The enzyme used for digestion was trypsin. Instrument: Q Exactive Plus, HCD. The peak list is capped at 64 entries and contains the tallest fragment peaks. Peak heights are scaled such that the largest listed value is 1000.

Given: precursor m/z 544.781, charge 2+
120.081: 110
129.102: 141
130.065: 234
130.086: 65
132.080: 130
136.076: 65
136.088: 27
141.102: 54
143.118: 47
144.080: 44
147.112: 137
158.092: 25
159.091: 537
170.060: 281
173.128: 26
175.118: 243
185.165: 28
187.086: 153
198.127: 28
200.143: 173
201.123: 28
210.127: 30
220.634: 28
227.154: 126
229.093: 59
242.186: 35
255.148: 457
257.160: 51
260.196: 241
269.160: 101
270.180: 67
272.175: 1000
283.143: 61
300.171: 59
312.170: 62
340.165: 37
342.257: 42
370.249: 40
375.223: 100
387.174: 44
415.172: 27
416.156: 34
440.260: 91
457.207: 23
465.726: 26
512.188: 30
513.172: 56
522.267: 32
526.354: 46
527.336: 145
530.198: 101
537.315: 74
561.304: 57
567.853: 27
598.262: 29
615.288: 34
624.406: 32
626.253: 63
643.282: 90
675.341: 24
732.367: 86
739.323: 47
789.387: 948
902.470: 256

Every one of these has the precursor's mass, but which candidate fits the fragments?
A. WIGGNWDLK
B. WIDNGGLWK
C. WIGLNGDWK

WIGGNWDLK, listed as A. The matched b and y ions number 9 for A, 5 for B and 5 for C.

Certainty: 0.99
Ions assigned: 129.102 y(1)-H2O; 130.086 y(1)-NH3; 147.112 y(1); 159.091 Imm-W; 229.093 GGN internal; 242.186 y(2)-H2O; 260.196 y(2); 272.175 a(2); 300.171 b(2); 375.223 y(3); 415.172 GGNW internal; 416.156 NWD internal; 561.304 y(4); 675.341 y(5); 732.367 y(6); 789.387 y(7); 902.470 y(8)